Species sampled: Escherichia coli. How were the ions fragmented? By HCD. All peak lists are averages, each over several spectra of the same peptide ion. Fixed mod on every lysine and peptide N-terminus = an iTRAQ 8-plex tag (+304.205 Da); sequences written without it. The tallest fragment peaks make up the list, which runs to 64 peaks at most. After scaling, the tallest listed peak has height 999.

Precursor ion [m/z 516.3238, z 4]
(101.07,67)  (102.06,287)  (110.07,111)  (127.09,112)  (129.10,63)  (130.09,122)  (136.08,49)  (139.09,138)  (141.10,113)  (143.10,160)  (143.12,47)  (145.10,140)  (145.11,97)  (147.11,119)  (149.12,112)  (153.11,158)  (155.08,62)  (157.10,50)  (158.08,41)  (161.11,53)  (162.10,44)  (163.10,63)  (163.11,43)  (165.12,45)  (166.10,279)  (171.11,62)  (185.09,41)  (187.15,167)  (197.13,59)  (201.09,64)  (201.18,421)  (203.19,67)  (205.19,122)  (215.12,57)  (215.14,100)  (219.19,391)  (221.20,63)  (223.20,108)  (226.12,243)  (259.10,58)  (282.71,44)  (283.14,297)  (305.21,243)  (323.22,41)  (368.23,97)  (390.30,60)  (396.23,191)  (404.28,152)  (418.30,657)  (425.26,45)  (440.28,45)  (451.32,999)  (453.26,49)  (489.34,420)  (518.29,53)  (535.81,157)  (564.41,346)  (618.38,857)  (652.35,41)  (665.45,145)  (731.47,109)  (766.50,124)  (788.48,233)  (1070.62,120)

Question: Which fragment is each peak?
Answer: y1 +K 451.32, y2 +L 564.41, y2(2+) 282.71, y3 +T 665.45, y4 +T 766.50, b1 +L 418.30, b2 +A 489.34, b3 +E 618.38, b4 +L 731.47, b5 +G 788.48, b8 +PQG 1070.62, a1 390.30, int GP-28 127.09, int LG-28 143.12, int GP 155.08, int LG 171.11, int IT-28 187.15, int IT-18 197.13, int AE 201.09, int IT 215.14, int PQ 226.12, int GPQ 283.14, int LGPQ 396.23, imm Q 101.07, imm E 102.06, whole tag 305.21

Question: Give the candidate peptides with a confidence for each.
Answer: LAELGPQGLITTLK
Probability correct: 0.99